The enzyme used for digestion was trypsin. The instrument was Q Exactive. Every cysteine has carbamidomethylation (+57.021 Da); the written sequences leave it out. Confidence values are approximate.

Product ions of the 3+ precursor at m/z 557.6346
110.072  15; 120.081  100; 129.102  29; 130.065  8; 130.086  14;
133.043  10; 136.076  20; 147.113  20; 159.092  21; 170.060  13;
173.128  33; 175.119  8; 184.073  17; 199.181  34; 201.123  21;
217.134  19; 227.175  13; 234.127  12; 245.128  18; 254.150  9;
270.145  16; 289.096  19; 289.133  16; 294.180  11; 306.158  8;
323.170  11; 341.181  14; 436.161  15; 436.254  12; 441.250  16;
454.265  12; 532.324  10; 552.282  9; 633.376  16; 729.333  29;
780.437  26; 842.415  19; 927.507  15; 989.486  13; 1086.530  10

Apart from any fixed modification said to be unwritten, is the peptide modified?
No reportable modification.

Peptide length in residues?
14 residues in total.

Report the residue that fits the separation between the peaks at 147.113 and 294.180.
The residue mass of phenylalanine (F) is 147.068, which matches the gap of 147.067.

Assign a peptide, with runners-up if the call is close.
ILSLSAPFICQFFK
Confidence: 0.99
Other possibilities: none

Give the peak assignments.
120.081	immonium F
129.102	y1-H2O
130.086	y1-NH3
133.043	immonium C(cam)
147.113	y1
199.181	a2
227.175	b2
294.180	y2
436.161	CQF internal
441.250	y3
552.282	y4-NH3
729.333	y5
842.415	y6
989.486	y7
1086.530	y8